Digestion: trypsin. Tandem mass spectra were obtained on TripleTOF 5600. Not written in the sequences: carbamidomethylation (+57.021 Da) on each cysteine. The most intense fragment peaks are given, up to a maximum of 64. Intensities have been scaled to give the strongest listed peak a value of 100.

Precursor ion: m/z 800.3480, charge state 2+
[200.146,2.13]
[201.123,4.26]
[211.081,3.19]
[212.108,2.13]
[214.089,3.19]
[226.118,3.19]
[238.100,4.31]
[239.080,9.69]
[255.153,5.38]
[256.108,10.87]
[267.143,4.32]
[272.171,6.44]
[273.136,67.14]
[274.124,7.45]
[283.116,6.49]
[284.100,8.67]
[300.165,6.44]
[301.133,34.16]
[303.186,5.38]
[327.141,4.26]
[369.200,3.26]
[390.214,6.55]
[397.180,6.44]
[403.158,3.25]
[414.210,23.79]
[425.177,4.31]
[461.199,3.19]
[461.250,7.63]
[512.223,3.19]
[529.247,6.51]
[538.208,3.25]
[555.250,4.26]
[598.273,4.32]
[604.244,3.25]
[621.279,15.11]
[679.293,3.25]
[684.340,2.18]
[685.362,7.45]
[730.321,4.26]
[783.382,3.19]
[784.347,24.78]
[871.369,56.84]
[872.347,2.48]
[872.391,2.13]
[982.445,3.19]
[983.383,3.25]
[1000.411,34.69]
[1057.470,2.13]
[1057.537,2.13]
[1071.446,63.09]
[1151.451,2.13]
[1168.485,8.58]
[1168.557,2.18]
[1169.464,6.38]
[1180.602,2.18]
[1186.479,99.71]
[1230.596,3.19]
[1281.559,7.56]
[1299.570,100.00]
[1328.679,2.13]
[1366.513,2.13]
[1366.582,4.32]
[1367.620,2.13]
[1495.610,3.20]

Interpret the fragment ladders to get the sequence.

The precursor's neutral mass is 1598.681 Da, given m/z 800.3480 and charge 2+.

y series (read from the C-terminus; start 19.018, water plus a proton):
y? 390.214: +371.196 = a gap, not read here
y? 461.250: +71.036 = A
y? 621.279: +160.029 = C(+57.02)
y? 784.347: +163.068 = Y
y? 871.369: +87.022 = S
y? 1000.411: +129.042 = E
y? 1071.446: +71.035 = A
y? 1186.479: +115.033 = D
y? 1299.570: +113.091 = L/I
What remains between the final y ion and the whole peptide (MH+)? 300.12 = a mass that would fit H + Y, or N + W

With a proton (1.007) as the starting point, the b ladder from the N-terminus reads:
b2 301.133: +300.126 = a mass that would fit H + Y, or N + W
b3 414.210: +113.077 = L/I
b4 529.247: +115.037 = D

Combined: {300.126}LDAESYCA{371.196}. These steps give only the mass of each gap. L stands for leucine or isoleucine, which have the same mass.

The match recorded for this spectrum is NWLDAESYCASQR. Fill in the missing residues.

NW weighs 300.122, for the gap of 300.126.
SQR weighs 371.192, for the gap of 371.196.
Whole peptide: calculated 1598.678 Da, measured 1598.681.

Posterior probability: 99%
Marked peaks: y11 at 1299.570 | y10 at 1186.479 | a2 at 273.136 | y9 at 1071.446 | y7 at 871.369 | y8 at 1000.411 | b2 at 301.133 | y6 at 784.347 | b3 at 414.210 | y5 at 621.279 | b2-NH3 at 284.100 | y10-H2O at 1168.485 | y4 at 461.250 | y11-H2O at 1281.559 | y3 at 390.214 | b4 at 529.247 | b2-H2O at 283.116 | b3-NH3 at 397.180 | y10-NH3 at 1169.464 | y5-NH3 at 604.244 | y8-NH3 at 983.383 | b4-NH3 at 512.223